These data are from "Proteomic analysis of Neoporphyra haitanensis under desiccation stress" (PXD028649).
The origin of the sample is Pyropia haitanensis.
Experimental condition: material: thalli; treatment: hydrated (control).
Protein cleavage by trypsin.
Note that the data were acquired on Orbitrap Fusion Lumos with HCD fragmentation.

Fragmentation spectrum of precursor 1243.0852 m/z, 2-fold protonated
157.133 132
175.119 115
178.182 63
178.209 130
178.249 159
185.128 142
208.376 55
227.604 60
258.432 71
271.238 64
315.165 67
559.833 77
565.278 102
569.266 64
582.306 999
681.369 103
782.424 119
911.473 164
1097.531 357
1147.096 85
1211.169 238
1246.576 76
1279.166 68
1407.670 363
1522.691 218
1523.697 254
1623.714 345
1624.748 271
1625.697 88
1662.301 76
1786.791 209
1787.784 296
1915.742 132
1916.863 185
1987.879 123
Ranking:
* AILNSAEYTDYFGEETVPYFR, probability 99%
Modified residues: none | Monoisotopic mass: 2484.1485 Da | Precursor mass error: +2.9 ppm | Intensity explained: 66% | Cleavages seen: 11 of 20 | Measured neutral mass: 2484.156 Da | Cleavage: one end was not made by the enzyme | Residues the ladder does not order: A1-I2, L3-E7, Y11-F12, G13-E14, P18-F20
Fragment annotation:
157.133 132 a2
175.119 115 y1
178.182 63 ?
178.209 130 ?
178.249 159 ?
185.128 142 b2
208.376 55 ?
227.604 60 ?
258.432 71 ?
271.238 64 ?
315.165 67 internal-LNS
559.833 77 ?
565.278 102 y4-NH3
569.266 64 ?
582.306 999 y4
681.369 103 y5
782.424 119 y6
911.473 164 y7
1097.531 357 y9
1147.096 85 ?
1211.169 238 ?
1246.576 76 ?
1279.166 68 ?
1407.670 363 y11
1522.691 218 y12
1523.697 254 y12 M+1
1623.714 345 y13
1624.748 271 ?
1625.697 88 ?
1662.301 76 ?
1786.791 209 y14
1787.784 296 b16-NH3
1915.742 132 ?
1916.863 185 ?
1987.879 123 ?